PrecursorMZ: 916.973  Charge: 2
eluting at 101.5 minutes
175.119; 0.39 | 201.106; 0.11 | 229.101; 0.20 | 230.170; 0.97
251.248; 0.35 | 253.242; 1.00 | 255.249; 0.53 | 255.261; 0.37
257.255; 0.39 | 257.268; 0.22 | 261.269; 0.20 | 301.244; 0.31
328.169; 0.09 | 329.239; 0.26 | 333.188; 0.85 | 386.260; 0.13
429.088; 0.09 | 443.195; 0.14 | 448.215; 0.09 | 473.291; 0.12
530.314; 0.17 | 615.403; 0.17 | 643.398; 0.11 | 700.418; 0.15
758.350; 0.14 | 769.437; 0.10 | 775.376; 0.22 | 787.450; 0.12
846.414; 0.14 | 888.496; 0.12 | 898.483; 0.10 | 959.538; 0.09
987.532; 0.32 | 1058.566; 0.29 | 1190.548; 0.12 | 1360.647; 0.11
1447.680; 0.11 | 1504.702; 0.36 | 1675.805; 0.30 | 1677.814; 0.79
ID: [+229.1629]-VGSGLGSEAAPMVDSAR
Confidence: 75%
Interpreted peaks:
| m/z | ion |
|---|---|
| 230.170 | whole tag |
| 333.188 | y3 |
| 175.119 | y1 |
| 1504.702 | y16 |
| 987.532 | b9 |
| 301.244 | a1 |
| 1058.566 | b10 |
| 329.239 | b1 |
| 775.376 | y7 |
| 229.101 | PM internal |
| 530.314 | b4 |
| 615.403 | a5 |
| 700.418 | b6 |
| 443.195 | PMVD internal |
| 758.350 | y7-NH3 |
| 846.414 | y8 |
| 386.260 | b2 |
| 1190.548 | y12 |
| 473.291 | b3 |
| 787.450 | b7 |
| 201.106 | PM-CO internal |
| 1447.680 | y15 |
| 643.398 | b5 |
| 1360.647 | y14 |
| 898.483 | b8-H2O |
| 769.437 | b7-H2O |
| 328.169 | PMV internal |
| 448.215 | y4 |
| 959.538 | a9 |

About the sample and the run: The sample is from Cyprinodon variegatus. The sample: run type: fraction series; material: liver; sex: male; TMT mix: 5 ethinyl estradiol 100 ng/L pools and 5 solvent control (DMSO) pools; time: 7 days exposure. Protease: trypsin. The mass spectrometer was LTQ Orbitrap Elite.